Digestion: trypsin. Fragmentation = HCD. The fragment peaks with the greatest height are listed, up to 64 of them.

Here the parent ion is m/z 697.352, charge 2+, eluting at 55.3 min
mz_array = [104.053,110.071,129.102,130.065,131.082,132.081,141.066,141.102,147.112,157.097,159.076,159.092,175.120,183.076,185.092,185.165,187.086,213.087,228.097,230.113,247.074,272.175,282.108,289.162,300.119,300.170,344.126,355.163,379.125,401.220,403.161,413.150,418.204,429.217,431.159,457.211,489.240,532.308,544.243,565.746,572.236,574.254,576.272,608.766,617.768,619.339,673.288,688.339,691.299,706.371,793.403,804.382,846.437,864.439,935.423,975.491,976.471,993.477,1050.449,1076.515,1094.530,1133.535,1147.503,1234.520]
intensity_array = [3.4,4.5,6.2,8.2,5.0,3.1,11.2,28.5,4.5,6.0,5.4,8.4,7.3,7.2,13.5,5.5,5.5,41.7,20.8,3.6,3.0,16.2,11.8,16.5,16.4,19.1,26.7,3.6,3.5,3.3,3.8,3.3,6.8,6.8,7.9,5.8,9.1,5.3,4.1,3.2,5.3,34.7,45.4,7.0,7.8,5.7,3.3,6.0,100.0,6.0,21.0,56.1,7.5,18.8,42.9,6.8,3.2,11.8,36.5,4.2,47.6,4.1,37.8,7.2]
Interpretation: IWTEASSSGAGTVK [confident, 99%]
Modified residues: none; Molecular formula: C60H96N16O22; Calculated monoisotopic mass: 1392.6885 Da; Cleavages seen: 8 of 13; Measured neutral mass: 1392.689 Da
Ions assigned:
1094.530	y12+
793.403	y9+
300.170	b2+
864.439	y10+
272.175	a2+
993.477	y11+
159.092	imm W
846.437	y10-H2O+
129.102	y1-H2O+
706.371	y8+
619.339	y7+
532.308	y6+
147.112	y1+
1076.515	y12-H2O+
230.113	internal AGT
401.220	b3+